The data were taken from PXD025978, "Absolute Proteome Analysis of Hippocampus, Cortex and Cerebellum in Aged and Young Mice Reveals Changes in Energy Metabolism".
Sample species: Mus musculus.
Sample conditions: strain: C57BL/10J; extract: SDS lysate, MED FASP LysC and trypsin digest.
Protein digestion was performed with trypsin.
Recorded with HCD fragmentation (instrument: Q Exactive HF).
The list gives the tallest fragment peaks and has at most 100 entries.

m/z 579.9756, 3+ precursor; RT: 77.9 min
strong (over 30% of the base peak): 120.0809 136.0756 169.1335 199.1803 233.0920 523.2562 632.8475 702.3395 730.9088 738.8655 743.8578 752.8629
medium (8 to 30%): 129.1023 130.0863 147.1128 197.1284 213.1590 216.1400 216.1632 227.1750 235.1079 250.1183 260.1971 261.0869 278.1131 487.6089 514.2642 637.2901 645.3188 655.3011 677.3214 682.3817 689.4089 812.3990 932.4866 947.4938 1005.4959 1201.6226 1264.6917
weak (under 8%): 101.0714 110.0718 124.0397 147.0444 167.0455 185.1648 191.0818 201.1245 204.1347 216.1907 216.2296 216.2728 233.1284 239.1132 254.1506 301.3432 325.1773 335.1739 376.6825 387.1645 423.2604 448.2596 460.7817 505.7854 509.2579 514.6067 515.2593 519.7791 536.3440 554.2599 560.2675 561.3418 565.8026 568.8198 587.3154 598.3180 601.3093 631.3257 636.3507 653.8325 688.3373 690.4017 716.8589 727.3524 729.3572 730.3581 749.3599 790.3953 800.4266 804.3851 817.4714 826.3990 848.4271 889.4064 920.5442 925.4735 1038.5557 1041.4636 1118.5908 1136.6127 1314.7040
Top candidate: YNPVGASELRDLYLK
ID confidence: 0.99
Other candidates: none
Elemental formula: C79H124N20O24 | Intensity explained: 31% | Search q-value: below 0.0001 | Precursor neutral mass: 1736.905 Da | Residues whose order the peaks leave open: Y1-N2, G5-A6, S7-E8, L9-D11
Identified fragments:
mz,ion
147.11,y1
260.20,y2
423.26,y3
536.34,y4
460.78,y7^2+
568.82,y9^2+
1264.69,y11
632.85,y11^2+
682.38,y12^2+
730.91,y13^2+
487.61,y13^3+
278.11,b2
129.10,y1-H2O
130.09,y1-NH3
261.09,b2-NH3
250.12,a2
254.15,int. PVG
514.26,int. ELRD
136.08,immonium Y
Probably mixed in: LLDQGALLMGK (2+, m/z 579.83): y2 204.13, b2 227.18, y3 335.17, y4 448.26, y5 561.34, b6 598.32, y9 932.49